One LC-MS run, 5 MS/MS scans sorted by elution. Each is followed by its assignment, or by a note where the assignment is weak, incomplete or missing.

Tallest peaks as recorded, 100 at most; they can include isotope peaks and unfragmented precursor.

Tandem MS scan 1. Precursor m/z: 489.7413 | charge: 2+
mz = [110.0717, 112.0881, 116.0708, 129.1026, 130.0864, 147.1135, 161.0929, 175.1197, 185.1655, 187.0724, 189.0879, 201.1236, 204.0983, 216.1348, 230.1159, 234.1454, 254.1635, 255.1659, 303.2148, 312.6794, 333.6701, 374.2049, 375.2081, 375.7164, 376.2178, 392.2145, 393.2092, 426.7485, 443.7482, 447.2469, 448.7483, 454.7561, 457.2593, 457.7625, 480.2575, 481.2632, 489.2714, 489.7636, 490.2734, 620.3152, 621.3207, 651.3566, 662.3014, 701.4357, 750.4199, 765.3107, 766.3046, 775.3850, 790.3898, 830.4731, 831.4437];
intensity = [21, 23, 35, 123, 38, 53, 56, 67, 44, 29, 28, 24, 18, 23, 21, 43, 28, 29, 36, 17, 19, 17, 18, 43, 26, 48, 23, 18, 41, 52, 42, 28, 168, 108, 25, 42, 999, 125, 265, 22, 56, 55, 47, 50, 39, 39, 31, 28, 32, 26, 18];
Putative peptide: not identified

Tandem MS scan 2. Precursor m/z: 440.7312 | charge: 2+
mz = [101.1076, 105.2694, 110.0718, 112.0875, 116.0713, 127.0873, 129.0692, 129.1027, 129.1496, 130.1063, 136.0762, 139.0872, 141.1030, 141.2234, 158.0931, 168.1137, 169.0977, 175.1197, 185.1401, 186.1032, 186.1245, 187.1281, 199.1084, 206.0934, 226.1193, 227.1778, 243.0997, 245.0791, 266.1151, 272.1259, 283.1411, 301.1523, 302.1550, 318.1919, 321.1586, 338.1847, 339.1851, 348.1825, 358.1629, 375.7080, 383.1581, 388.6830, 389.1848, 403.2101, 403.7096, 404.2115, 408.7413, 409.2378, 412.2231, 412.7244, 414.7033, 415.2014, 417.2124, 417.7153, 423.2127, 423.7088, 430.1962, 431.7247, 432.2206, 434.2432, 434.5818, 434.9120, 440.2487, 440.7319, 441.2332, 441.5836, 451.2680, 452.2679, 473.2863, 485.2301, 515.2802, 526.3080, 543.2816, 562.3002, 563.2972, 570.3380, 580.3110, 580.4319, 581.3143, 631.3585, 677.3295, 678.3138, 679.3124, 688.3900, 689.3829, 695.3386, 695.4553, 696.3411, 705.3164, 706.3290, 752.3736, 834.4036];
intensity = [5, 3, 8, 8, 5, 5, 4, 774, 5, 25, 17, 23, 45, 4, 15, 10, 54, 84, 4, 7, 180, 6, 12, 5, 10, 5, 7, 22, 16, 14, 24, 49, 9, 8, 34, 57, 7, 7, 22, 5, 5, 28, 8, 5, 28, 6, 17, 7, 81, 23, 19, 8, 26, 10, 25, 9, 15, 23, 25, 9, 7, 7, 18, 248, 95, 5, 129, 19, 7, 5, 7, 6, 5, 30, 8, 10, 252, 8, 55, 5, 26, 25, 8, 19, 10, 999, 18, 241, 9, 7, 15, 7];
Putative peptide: KPSTEYR
Match confidence: 0.35
Close rivals: something else (confidence 0.65)
Fragment annotation: 101.11 -> a1, 112.09 -> Imm-R-NH3, 136.08 -> Imm-Y, 158.09 -> y1-NH3, 175.12 -> y1, 199.11 -> b4-NH3^2, 321.16 -> y2-NH3, 338.18 -> y2, 339.19 -> y2 isotope, 431.72 -> p-H2O^2, 432.22 -> p-NH3^2, 440.73 -> p^2, 441.23 -> p^2 isotope, 515.28 -> a5, 543.28 -> b5, 706.33 -> b6

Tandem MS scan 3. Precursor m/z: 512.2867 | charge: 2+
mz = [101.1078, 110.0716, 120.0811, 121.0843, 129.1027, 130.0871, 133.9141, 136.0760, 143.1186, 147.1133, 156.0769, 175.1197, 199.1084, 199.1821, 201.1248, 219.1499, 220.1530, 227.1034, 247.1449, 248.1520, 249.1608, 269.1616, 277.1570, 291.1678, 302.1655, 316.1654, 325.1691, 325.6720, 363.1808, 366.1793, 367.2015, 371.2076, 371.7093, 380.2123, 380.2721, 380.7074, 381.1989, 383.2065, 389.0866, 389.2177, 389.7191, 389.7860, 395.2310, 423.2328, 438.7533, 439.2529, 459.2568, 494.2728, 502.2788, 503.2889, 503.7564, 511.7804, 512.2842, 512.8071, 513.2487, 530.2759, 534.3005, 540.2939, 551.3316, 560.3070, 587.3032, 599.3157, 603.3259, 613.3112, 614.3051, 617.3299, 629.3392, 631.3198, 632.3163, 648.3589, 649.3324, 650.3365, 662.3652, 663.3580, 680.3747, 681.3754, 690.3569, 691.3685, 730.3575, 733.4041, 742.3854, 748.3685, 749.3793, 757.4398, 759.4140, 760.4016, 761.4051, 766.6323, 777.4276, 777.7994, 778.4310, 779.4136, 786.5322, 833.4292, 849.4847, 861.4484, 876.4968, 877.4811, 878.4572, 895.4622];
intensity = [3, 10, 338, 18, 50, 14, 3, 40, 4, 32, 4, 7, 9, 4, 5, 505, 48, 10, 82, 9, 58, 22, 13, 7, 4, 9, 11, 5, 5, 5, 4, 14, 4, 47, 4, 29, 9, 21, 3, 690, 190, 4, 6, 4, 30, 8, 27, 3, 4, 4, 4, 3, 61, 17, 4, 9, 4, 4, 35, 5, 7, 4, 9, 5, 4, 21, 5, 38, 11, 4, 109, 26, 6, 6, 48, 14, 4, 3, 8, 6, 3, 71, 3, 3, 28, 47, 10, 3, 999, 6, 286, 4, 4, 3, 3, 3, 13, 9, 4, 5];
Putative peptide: FVPERFTK
Match confidence: 0.90
Matched intensity: 84%
Fragment annotation: 101.11 -> Imm-K, 120.08 -> Imm-F, 121.08 -> Imm-F isotope, 129.10 -> y1-H2O, 130.09 -> y1-NH3, 147.11 -> y1, 199.11 -> int. PE-CO, 219.15 -> a2, 220.15 -> a2 isotope, 227.10 -> int. PE, 247.14 -> b2, 380.21 -> y6-H2O^2, 380.71 -> y6-NH3^2, 383.21 -> int. PER, 389.22 -> y6^2, 389.72 -> y6^2 isotope, 395.23 -> y3, 438.75 -> y7^2, 439.25 -> y7^2 isotope, 512.28 -> p^2, 530.28 -> int. PERF, 534.30 -> y4-NH3, 551.33 -> y4, 629.34 -> b5, 631.32 -> int. PERFT, 662.37 -> y5-H2O, 680.37 -> y5, 681.38 -> y5 isotope, 759.41 -> y6-H2O, 760.40 -> y6-NH3, 761.41 -> y6-NH3 isotope, 777.43 -> y6, 778.43 -> y6 isotope, 876.50 -> y7

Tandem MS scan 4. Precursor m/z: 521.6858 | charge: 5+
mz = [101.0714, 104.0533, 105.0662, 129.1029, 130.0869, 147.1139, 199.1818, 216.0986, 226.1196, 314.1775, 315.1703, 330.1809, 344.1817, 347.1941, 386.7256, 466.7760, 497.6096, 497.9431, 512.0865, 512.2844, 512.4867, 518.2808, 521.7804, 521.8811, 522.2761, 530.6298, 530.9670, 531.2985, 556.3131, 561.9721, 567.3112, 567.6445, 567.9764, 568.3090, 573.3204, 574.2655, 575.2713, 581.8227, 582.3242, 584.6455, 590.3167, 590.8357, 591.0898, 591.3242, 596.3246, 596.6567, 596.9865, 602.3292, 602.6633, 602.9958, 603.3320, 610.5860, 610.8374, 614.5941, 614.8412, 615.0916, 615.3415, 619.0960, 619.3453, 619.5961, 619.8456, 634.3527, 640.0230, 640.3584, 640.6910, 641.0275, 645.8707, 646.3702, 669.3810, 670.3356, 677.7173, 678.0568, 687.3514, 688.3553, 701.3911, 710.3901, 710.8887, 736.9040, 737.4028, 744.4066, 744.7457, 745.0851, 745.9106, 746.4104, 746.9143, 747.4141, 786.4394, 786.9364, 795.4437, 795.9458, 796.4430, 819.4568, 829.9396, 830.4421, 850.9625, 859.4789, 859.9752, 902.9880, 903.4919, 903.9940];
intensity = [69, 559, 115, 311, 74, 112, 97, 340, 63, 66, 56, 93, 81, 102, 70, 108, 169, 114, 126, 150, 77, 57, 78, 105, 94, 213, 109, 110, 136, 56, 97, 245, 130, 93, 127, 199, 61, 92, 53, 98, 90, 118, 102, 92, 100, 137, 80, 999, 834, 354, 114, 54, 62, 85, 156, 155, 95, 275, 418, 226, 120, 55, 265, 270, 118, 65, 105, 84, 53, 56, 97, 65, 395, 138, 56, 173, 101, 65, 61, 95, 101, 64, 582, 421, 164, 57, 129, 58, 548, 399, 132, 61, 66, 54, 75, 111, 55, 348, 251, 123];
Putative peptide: unassigned

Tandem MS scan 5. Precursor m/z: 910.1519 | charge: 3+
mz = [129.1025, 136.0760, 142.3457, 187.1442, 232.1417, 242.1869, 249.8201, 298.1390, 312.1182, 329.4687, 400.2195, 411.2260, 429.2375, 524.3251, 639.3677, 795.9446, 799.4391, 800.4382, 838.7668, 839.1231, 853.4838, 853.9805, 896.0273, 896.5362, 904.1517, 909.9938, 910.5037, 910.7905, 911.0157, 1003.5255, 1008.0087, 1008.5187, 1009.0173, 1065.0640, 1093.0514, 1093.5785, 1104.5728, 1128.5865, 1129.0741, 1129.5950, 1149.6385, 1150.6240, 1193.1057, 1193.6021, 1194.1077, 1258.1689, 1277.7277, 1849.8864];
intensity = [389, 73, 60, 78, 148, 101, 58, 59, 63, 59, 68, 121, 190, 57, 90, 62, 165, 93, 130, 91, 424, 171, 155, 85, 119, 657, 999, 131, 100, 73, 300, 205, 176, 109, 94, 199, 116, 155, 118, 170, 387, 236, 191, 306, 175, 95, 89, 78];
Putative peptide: no confident match

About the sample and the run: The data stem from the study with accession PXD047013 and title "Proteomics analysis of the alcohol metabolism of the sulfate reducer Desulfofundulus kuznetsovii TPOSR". The sample analysed here came from Desulfofundulus sp. TPOSR. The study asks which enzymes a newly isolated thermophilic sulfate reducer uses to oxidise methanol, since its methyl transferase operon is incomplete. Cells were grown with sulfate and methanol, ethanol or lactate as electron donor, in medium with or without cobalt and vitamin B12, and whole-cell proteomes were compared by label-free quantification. Experimental condition: strain: TPOSR (DSM 110707); genome: GCF_011393055.1; material: cells; treatment: lactate (20 mM) as electron donor; time: mid-exponential phase. Proteins were proteolysed with trypsin. MS/MS on Orbitrap Exploris 480, fragmentation by HCD.